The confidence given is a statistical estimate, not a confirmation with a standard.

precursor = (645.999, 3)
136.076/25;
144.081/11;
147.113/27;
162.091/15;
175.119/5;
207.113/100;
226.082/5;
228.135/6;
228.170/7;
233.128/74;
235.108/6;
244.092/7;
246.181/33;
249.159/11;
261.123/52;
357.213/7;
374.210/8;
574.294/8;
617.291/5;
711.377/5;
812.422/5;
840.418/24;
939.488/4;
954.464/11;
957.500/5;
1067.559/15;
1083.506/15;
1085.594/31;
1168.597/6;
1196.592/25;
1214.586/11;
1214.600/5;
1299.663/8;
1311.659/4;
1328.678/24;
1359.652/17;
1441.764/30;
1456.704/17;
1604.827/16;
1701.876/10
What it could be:
- SFPYINEPTRENLEVK [90%]
Molecular formula: C87H134N22O28 | Bonds covered: 7 of 15
Labelled peaks:
136.076/25 [imm Y];
144.081/11 [none];
147.113/27 [y1];
162.091/15 [none];
175.119/5 [none];
207.113/100 [a2];
226.082/5 [internal-NE-H2O];
228.135/6 [internal-IN];
228.170/7 [y2-H2O];
233.128/74 [internal-PY-CO];
235.108/6 [b2];
244.092/7 [internal-NE];
246.181/33 [y2];
249.159/11 [none];
261.123/52 [internal-PY];
357.213/7 [y3-H2O];
374.210/8 [internal-PYI];
574.294/8 [none];
617.291/5 [internal-PYINE];
711.377/5 [internal-PTRENL];
812.422/5 [none];
840.418/24 [none];
939.488/4 [none];
954.464/11 [none];
957.500/5 [none];
1067.559/15 [none];
1083.506/15 [none];
1085.594/31 [y9];
1168.597/6 [none];
1196.592/25 [none];
1214.586/11 [none];
1214.600/5 [none];
1299.663/8 [none];
1311.659/4 [y11-NH3];
1328.678/24 [y11];
1359.652/17 [none];
1441.764/30 [y12];
1456.704/17 [none];
1604.827/16 [y13];
1701.876/10 [y14]

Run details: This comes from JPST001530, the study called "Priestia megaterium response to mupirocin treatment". The sample was taken from Priestia megaterium NBRC 15308 = ATCC 14581. Proteolysis was carried out with trypsin. The mass spectrometer used for acquisition was Q Exactive.